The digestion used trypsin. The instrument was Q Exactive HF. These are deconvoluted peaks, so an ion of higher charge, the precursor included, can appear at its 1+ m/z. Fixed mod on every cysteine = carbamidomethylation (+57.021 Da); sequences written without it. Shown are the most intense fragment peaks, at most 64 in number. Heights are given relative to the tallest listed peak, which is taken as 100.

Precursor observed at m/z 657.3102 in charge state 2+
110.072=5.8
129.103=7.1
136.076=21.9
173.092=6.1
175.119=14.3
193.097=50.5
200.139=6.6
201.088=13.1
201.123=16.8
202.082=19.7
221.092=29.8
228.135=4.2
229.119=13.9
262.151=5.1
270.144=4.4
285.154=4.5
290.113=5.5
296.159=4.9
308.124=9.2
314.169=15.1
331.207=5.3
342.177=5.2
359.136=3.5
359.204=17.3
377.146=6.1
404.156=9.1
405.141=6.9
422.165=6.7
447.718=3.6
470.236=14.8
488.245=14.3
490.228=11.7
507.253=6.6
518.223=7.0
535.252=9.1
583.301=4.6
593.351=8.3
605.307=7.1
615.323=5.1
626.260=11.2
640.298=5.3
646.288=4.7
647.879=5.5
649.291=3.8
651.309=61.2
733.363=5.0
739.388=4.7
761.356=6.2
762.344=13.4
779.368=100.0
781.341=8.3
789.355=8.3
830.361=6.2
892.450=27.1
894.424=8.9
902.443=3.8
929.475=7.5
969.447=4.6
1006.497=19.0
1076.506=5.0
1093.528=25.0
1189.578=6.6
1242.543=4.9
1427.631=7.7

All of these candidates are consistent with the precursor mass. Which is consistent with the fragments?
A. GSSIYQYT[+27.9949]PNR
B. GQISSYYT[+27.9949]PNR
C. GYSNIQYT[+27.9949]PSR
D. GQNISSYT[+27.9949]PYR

C - GYSNIQYT[+27.9949]PSR.

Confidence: 0.90
Ions assigned: y1 (175.119), y2 (262.151), y3 (359.204), y4 (488.245), y5 (651.309), y6 (779.368), y7 (892.450), y8 (1006.497), y9 (1093.528), b2 (221.092), b3 (308.124), b4 (422.165), b5 (535.252), y3-NH3 (342.177), y4-H2O (470.236), y6-H2O (761.356), y6-NH3 (762.344), y9-NH3 (1076.506), b3-H2O (290.113), b4-H2O (404.156), b4-NH3 (405.141), b5-NH3 (518.223), b6-NH3 (646.288), a2 (193.097), a5 (507.253), int NI-CO (200.139), int SN (202.082), int NI (228.135), imm Y (136.076)